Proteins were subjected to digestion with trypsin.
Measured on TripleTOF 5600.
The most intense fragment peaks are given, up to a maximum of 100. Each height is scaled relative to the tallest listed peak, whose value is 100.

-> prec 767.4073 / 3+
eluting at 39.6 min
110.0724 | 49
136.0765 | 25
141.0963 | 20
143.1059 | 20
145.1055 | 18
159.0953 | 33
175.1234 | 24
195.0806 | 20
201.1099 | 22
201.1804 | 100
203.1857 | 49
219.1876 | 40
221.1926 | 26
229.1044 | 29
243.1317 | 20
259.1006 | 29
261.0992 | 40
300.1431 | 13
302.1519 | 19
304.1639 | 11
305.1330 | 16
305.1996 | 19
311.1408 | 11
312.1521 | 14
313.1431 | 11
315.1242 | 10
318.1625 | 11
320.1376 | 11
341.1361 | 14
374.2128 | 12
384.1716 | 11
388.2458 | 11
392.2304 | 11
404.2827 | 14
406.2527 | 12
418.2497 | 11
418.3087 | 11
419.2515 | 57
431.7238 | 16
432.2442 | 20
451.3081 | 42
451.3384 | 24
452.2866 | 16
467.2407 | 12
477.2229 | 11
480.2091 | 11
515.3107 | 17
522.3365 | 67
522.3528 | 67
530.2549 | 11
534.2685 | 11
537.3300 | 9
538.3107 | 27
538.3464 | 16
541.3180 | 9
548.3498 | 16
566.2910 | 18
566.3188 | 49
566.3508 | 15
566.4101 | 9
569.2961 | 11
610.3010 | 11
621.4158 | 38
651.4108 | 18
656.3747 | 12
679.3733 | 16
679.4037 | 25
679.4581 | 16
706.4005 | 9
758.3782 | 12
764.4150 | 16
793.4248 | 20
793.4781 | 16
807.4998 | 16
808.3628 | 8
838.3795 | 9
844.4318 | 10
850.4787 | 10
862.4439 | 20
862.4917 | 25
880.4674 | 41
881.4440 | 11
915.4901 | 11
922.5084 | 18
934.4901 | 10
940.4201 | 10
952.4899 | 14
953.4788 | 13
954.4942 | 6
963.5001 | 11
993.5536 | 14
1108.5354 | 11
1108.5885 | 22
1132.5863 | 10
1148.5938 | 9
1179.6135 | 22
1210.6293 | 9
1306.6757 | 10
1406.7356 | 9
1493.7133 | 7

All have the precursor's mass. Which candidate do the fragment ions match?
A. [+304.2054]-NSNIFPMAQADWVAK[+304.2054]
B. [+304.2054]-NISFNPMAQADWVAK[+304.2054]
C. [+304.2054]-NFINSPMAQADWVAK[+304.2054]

C
b and y ions that find a matching peak: 9 for A, 9 for B and 11 for C.

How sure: 0.99
Explained peaks: 522.3528 is y2, 419.2515 is b1, 566.3188 is b2, 451.3081 is y1, 880.4674 is b5, 621.4158 is y3, 679.4037 is b3, 1179.6135 is b8, 1108.5885 is b7, 922.5084 is y5, 651.4108 is a3, 807.4998 is y4, 993.5536 is y6, 1306.6757 is y9-NH3, 1493.7133 is b11